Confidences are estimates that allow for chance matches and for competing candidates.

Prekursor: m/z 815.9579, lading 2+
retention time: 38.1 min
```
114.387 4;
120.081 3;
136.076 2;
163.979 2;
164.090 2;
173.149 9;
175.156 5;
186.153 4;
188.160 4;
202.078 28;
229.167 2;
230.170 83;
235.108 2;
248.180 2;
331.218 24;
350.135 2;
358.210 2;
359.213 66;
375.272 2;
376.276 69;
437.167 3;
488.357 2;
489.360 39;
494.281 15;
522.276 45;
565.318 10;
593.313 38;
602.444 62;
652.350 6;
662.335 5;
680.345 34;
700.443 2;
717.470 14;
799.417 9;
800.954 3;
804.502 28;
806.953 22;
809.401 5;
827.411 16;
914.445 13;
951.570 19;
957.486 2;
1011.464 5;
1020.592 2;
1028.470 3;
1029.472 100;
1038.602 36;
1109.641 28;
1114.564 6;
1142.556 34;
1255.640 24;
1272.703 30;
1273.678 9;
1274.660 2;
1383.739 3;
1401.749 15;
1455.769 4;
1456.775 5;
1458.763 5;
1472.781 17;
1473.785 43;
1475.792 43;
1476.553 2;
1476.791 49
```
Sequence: (+229.16)-EYASFSDILK(+229.16)
Estimated confidence: confident
Formula: C70[13C]8H121N13[15N]2O22
Calculated monoisotopic mass: 1629.9020 Da
Intensity explained: 77%
Bonds covered: 9 of 9
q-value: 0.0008
Source protein: Glucokinase (EU348_16205, A0A411DQJ4)
Protein positions: 58-67
Precursor neutral mass: 1629.901 Da
Stretches of unproven order: none
Peak annotations:
120.081,imm. F
136.076,imm. Y
230.170,whole tag
235.108,YA internal
331.218,a(1)+
350.135,FSD internal
359.213,b(1)+
376.276,y(1)+
437.167,SFSD internal
489.360,y(2)+
494.281,a(2)+
522.276,b(2)+
565.318,a(3)+
593.313,b(3)+
602.444,y(3)+
652.350,a(4)+
662.335,b(4)-H2O+
680.345,b(4)+
700.443,y(4)-NH3+
717.470,y(4)+
799.417,a(5)+
804.502,y(5)+
806.953,precursor-H2O++
809.401,b(5)-H2O+
827.411,b(5)+
914.445,b(6)+
951.570,y(6)+
1011.464,b(7)-H2O+
1020.592,y(7)-H2O+
1029.472,b(7)+
1038.602,y(7)+
1109.641,y(8)+
1114.564,a(8)+
1142.556,b(8)+
1255.640,b(9)+
1272.703,y(9)+

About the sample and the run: Sample from Chryseobacterium sp. P567. Experimental condition: strain: WX1; material: cells; time: 24 h; medium: doxycycline degradation medium. Enzyme used for proteolysis: trypsin. Instrument: Orbitrap Exploris 480, HCD.